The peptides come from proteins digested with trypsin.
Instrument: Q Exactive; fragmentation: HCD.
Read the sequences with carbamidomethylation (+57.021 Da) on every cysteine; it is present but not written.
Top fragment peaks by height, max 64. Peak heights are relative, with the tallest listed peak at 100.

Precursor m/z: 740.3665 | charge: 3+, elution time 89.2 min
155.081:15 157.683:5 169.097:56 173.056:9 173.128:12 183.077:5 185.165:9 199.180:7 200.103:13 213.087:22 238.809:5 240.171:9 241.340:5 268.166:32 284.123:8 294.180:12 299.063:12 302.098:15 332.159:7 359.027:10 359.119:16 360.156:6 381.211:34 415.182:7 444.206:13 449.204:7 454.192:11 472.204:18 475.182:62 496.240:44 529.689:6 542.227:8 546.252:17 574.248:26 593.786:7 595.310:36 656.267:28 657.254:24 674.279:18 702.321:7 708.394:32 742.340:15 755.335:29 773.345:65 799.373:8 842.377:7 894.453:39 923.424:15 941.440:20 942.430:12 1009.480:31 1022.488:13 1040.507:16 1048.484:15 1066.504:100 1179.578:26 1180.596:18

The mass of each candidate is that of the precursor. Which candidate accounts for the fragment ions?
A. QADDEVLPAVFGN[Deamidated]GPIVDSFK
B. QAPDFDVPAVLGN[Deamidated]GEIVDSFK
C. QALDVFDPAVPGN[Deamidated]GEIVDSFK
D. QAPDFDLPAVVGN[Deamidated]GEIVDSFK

Answer: B

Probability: 99%
Marked peaks: 169.097 -> AP internal, 173.056 -> GN[Deamidated] internal, 183.077 -> b2-NH3, 200.103 -> b2, 213.087 -> PD internal, 268.166 -> VPA internal, 284.123 -> APD internal, 294.180 -> y2, 302.098 -> N[Deamidated]GE internal, 359.119 -> GN[Deamidated]GE internal, 360.156 -> PDF internal, 381.211 -> y3, 415.182 -> N[Deamidated]GEI internal, 449.204 -> VDSF internal, 475.182 -> PDFD internal, 496.240 -> y4, 542.227 -> b5-NH3, 574.248 -> PDFDV internal, 595.310 -> y5, 656.267 -> b6-H2O, 657.254 -> b6-NH3, 674.279 -> b6, 708.394 -> y6, 755.335 -> b7-H2O, 773.345 -> b7, 894.453 -> y8, 923.424 -> b9-H2O, 941.440 -> b9, 1009.480 -> y9, 1022.488 -> b10-H2O, 1040.507 -> b10, 1048.484 -> y10-H2O, 1066.504 -> y10, 1179.578 -> y11